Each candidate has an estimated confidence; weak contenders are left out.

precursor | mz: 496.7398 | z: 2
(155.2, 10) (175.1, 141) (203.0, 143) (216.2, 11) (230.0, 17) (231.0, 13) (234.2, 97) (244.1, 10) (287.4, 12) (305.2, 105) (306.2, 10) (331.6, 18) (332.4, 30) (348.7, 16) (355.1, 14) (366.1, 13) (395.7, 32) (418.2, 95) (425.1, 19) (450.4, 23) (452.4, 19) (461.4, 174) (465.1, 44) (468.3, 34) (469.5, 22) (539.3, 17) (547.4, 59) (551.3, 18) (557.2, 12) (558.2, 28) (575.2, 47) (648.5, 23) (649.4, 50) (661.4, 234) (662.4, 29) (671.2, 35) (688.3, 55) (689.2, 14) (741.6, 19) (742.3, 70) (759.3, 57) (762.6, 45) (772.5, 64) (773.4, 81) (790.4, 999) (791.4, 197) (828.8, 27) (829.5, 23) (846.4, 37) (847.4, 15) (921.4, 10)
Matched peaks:
ion	m/z
a2+	175.1
b2+	203.0
y2+	234.2
y3+	305.2
y7++	395.7
y4+	418.2
y8++	461.4
y5+	547.4
b5-NH3+	558.2
b5+	575.2
y6+	661.4
y6+ 13C	662.4
b6-NH3+	671.2
b6+	688.3
b6+ 13C	689.2
b7-NH3+	742.3
b7+	759.3
y7-H2O+	772.5
y7-NH3+	773.4
y7+	790.4
y7+ 13C	791.4
b8+	846.4
b8+ 13C	847.4
Call: AMENELASK (prob. 99%)
PTMs: none; Backbone bonds with an ion: 8 of 8; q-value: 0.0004; Species: Bacillus subtilis; Neutral mass: 991.465 Da

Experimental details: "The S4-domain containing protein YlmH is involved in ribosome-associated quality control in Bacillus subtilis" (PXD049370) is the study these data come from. Organism(s): Bacillus subtilis subsp. subtilis str. 168. Conditions of this sample: strain: 168; material: cells; medium: LB; extract: anti-FLAG affinity pull-down, in-gel tryptic digest. The digestion used trypsin. For these measurements the instrument was Q Exactive Plus. Fragment masses are of low resolution, good to about 0.5 m/z.